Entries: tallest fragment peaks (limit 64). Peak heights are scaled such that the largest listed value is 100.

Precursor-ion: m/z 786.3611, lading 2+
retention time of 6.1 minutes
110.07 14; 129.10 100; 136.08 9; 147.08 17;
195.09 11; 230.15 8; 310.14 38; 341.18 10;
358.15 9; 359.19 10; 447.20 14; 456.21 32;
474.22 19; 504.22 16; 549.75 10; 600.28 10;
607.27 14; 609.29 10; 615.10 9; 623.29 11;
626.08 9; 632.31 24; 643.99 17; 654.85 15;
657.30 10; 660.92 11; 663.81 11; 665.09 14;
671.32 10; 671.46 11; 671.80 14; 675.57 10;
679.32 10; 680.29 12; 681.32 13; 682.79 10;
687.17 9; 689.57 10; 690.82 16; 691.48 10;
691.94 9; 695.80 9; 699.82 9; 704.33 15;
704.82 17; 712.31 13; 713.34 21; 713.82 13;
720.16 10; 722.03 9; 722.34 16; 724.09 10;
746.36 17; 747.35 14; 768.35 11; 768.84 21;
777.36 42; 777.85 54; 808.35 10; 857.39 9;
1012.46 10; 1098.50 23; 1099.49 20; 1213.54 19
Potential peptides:
1) ETKN(deam)SHQNKGHYQ [very likely, 85%]
2) ETKNSHQ(deam)NKGHYQ [long shot, 10%]
Localization is not certain.
Mods: deamidation on N4
Chemical formula: C65H98N22O24
Monoisotopic mass: 1570.7124 Da
Mass error: -3.0 ppm
Share of listed intensity explained: 49%
Cleavages seen: 9 of 12
Observed mass: 1570.708 Da
Annotation, assuming the first:
110.07 14 "imm H"; 129.10 100 "?"; 136.08 9 "imm Y"; 147.08 17 "y_1";
195.09 11 "int GH"; 230.15 8 "int TK"; 310.14 38 "y_2"; 341.18 10 "b_3-H2O";
358.15 9 "int GHY"; 359.19 10 "b_3"; 447.20 14 "y_3"; 456.21 32 "b_4-H2O";
474.22 19 "b_4"; 504.22 16 "y_4"; 549.75 10 "y_9++"; 600.28 10 "?";
607.27 14 "y_10++"; 609.29 10 "?"; 615.10 9 "?"; 623.29 11 "b_11-NH3++";
626.08 9 "?"; 632.31 24 "y_5"; 643.99 17 "?"; 654.85 15 "?";
657.30 10 "?"; 660.92 11 "?"; 663.81 11 "?"; 665.09 14 "?";
671.32 10 "y_11++"; 671.46 11 "?"; 671.80 14 "?"; 675.57 10 "?";
679.32 10 "?"; 680.29 12 "b_6-H2O"; 681.32 13 "?"; 682.79 10 "?";
687.17 9 "?"; 689.57 10 "?"; 690.82 16 "?"; 691.48 10 "?";
691.94 9 "?"; 695.80 9 "?"; 699.82 9 "?"; 704.33 15 "b_12-H2O++";
704.82 17 "b_12-NH3++"; 712.31 13 "?"; 713.34 21 "?"; 713.82 13 "?";
720.16 10 "?"; 722.03 9 "?"; 722.34 16 "?"; 724.09 10 "?";
746.36 17 "y_6"; 747.35 14 "?"; 768.35 11 "?"; 768.84 21 "?";
777.36 42 "precursor-H2O++"; 777.85 54 "precursor-NH3++"; 808.35 10 "b_7-H2O"; 857.39 9 "y_7-NH3";
1012.46 10 "?"; 1098.50 23 "y_9"; 1099.49 20 "?"; 1213.54 19 "y_10"

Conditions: The sample was taken from Homo sapiens. The sample: material: ejaculated spermatozoa. The method of fragmentation was HCD.